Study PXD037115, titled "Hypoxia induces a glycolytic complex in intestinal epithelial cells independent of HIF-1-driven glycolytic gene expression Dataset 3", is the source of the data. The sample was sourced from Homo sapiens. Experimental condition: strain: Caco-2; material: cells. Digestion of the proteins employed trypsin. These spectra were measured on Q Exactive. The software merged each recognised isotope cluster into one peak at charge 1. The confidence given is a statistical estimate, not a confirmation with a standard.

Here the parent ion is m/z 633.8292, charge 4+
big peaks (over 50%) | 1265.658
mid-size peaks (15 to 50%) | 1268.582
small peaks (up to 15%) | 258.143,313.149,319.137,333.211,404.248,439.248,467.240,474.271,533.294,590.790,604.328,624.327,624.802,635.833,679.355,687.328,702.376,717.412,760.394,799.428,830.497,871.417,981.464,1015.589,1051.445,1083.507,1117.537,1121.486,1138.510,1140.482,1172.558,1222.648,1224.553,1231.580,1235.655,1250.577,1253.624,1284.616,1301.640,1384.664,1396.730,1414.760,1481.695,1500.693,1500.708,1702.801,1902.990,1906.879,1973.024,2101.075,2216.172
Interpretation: NGFIQSLKDDPSQSANLLAEAK[+58.0055]K
ID confidence: 70%
Other possibilities: NGFIQSLKDDPSQSANLLAEAKK[+58.0055] (5%)
Explained peaks for the leading candidate:
333.211	y2
404.248	y3
533.294	y4
604.328	y5
717.412	y6
830.497	y7
1015.589	y9
1414.760	y13
1973.024	y18
2101.075	y19
319.137	b3
760.394	b7
1702.801	b16
258.143	y4-H2O++
1396.730	y13-H2O
1284.616	b12-H2O
1500.693	b14-NH3
313.149	internal-PSQ